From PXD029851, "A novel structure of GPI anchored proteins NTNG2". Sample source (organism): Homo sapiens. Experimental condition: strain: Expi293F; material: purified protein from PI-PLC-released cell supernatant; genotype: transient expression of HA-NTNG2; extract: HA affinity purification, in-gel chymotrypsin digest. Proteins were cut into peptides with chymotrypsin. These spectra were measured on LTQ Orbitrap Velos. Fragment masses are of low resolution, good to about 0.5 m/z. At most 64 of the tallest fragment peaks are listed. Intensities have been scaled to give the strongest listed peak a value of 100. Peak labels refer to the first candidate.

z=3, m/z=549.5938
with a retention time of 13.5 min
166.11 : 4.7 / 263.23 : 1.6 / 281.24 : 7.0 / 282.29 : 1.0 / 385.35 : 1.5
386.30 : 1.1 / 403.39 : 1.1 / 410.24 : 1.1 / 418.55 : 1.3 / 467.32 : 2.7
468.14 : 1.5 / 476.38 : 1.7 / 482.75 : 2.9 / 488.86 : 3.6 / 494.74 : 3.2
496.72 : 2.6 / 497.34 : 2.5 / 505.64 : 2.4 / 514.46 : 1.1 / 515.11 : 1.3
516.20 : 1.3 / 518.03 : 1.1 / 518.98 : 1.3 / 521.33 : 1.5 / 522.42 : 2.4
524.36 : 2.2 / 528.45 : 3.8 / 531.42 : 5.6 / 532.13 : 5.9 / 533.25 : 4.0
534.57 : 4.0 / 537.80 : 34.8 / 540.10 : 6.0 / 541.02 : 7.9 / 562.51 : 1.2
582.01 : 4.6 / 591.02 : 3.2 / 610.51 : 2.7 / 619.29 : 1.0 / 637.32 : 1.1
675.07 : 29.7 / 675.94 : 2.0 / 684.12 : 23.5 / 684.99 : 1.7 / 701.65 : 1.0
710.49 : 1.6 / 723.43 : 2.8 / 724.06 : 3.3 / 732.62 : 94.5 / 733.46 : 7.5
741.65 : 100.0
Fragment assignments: 166.11 y1 +F, 281.24 y2 +D, 467.32 y4 +GE, 591.02 b12++, 684.12 b14++ +GE, 741.65 b15++ +D, 675.07 b14-H2O++, 732.62 b15-H2O++
Rank 1: EVKATAGDTHLGGEDF
Assignment confidence: confident, 99%
Other possibilities: none
Mods: none | Precursor mass error: +0.7 ppm | Matched intensity: 65% | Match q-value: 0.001 | Neutral mass: 1645.760 Da | Residues the ladder does not order: E1-G12, G13-E14